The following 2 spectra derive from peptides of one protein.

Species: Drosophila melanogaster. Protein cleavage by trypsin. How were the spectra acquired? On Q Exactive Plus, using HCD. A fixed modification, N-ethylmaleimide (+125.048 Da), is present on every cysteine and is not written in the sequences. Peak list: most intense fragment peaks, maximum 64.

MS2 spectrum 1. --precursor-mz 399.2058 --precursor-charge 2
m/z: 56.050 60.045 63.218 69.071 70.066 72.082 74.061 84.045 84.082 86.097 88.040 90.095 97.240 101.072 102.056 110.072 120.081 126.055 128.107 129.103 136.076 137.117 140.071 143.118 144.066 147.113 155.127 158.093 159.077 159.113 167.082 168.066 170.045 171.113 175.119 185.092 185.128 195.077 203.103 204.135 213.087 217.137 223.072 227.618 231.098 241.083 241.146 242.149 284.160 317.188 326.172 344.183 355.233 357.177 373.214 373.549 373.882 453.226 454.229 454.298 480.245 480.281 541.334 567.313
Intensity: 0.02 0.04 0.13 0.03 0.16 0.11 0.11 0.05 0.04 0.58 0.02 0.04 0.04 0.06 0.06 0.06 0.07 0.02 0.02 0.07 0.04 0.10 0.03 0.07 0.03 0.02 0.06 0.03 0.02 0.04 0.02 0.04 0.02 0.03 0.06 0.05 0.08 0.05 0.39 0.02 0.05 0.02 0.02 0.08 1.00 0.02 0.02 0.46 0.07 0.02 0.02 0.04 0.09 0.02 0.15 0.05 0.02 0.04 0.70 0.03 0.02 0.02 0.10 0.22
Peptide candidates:
1. TEIPDGR(+10) 0.98
Peak labels:
ion	m/z
b(2)	231.10
y(4)	454.23
imm(L/I)	86.10
y(2)	242.15
a(2)	203.10
y(5)	567.31
imm(P)	70.07
a(1)	74.06
y(1)	185.13
y(4) 2+	227.62
y(5) 2+	284.16
imm(E)	102.06
imm(E-H2O)	84.05
b(2)-H2O	213.09
b(3)	344.18
y(3)	357.18
imm(D)	88.04
b(3)-H2O	326.17

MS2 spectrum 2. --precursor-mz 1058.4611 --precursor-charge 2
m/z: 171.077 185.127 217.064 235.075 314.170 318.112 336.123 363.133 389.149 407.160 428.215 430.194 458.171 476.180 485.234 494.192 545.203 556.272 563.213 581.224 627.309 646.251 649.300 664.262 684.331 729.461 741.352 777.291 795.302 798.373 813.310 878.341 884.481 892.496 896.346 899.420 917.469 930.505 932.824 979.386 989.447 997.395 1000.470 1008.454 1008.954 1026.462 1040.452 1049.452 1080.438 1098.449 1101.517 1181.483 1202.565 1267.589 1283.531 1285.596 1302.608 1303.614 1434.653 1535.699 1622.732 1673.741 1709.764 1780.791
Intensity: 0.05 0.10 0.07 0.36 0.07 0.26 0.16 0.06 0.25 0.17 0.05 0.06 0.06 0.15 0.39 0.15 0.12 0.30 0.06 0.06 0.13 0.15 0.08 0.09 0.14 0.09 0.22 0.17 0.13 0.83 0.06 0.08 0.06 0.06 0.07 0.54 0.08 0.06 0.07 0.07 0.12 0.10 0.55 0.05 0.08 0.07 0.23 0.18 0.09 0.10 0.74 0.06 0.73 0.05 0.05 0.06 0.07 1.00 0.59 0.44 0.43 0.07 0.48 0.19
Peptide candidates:
1. M(ox)STASSTMTTTTTGGGAAGNER(+10) 0.99
Peak labels:
ion	m/z
y(14)	1303.61
y(9)	798.37
y(12)	1101.52
y(13)	1202.57
y(15)	1434.65
y(11)	1000.47
y(10)	899.42
y(18)	1709.76
y(16)	1535.70
y(17)	1622.73
y(4)	485.23
b(2)	235.08
y(5)	556.27
b(3)-H2O	318.11
b(4)-H2O	389.15
y(8)	741.35
y(19)	1780.79
prec-H2O 2+	1049.45
b(4)	407.16
b(3)	336.12
b(5)-H2O	476.18
b(5)	494.19
y(7)	684.33
b(8)-H2O	795.30
y(6)	627.31
y(1)	185.13
b(10)-H2O	997.40
b(11)-H2O	1098.45
b(7)-H2O	664.26
b(9)-H2O	896.35
prec-CH4SO 2+	1026.46
y(2)	314.17
b(2)-H2O	217.06
y(14)-H2O	1285.60
b(8)	813.31
b(6)-H2O	563.21
b(6)	581.22
b(5)-CH4SO	430.19
y(3)	428.22
b(2)-CH4SO	171.08

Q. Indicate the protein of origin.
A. Abelson interacting protein, isoform D (Abi, A0A0B4K774).

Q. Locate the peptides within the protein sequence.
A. TEIPDGR (22-28), MSTASSTMTTTTTGGGAAGNER (260-281).

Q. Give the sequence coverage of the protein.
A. The protein has 477 residues and they cover 29 of them (6%).